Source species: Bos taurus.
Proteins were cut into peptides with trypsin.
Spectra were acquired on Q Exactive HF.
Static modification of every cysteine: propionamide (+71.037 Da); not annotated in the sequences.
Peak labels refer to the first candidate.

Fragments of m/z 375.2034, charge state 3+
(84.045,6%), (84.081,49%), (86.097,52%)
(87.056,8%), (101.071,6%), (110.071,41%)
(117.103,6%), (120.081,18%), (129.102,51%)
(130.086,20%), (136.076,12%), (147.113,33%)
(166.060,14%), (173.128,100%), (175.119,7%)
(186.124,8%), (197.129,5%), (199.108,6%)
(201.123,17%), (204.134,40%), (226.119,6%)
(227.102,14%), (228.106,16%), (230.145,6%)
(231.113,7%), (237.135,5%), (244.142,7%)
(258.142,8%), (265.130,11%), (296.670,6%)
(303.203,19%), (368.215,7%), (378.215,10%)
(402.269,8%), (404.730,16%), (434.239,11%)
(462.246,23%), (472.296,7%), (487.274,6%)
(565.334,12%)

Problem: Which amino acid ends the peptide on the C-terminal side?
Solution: Lysine, symbol K.

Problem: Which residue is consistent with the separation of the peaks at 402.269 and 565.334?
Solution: That is a gap of 163.065, so it matches tyrosine (Y) (residue mass 163.063).

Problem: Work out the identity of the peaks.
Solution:
147.113  y1 +K
204.134  y2 +G
303.203  y3 +V
402.269  y4 +V
565.334  y5 +Y
404.730  y7(2+) +DK
462.246  y8(2+) +D
201.123  b2 +SL
129.102  y1-H2O
130.086  y1-NH3
186.124  y2-H2O
173.128  a2
84.081  imm. K-NH3
86.097  imm. L/I
136.076  imm. Y

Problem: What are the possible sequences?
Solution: SLDDKYVVGK (0.99)

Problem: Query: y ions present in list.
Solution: y1, y2, y3, y4, y5, y7 and y8.

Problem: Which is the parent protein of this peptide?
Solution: Phospholipid scramblase 2 (PLSCR2, Q3ZBG9), residues 231 to 240.

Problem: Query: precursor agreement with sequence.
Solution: The m/z should be 375.2046 in theory, so the error is -3.3 ppm.